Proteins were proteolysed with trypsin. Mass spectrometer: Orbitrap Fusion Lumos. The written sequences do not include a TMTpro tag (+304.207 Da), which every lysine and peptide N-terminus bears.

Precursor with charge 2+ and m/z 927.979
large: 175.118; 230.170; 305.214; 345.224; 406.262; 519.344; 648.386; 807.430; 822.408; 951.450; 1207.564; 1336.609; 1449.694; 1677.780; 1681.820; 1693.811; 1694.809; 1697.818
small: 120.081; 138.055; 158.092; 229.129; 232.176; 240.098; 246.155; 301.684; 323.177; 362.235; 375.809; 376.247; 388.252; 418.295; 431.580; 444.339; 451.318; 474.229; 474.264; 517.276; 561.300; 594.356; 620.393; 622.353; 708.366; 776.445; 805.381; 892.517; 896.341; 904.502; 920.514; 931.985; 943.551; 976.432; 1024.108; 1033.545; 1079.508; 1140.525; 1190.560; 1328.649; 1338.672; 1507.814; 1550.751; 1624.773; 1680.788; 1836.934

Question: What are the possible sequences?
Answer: TLEQQENFSEVAR
Conf.: confident, 99%
Competing matches: none close

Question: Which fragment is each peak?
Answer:
ion	m/z
y1	175.118
b3	648.386
y7	822.408
y10	1207.564
cleaved tag	305.214
b1	406.262
y3	345.224
y11	1336.609
y12	1449.694
b2	519.344
y8	951.450
b4	776.445
y9	1079.508
b6	1033.545
y7-NH3	805.381
y4	474.264
y6	708.366
y2	246.155
b5	904.502
a3	620.393
y1-NH3	158.092
y5	561.300
immonium F	120.081
y2-NH3	229.129

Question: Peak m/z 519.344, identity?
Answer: The peak at m/z 519.344 comes from b2, that is, the first 2 residues (TL), charge 1+.

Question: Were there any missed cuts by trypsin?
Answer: None present.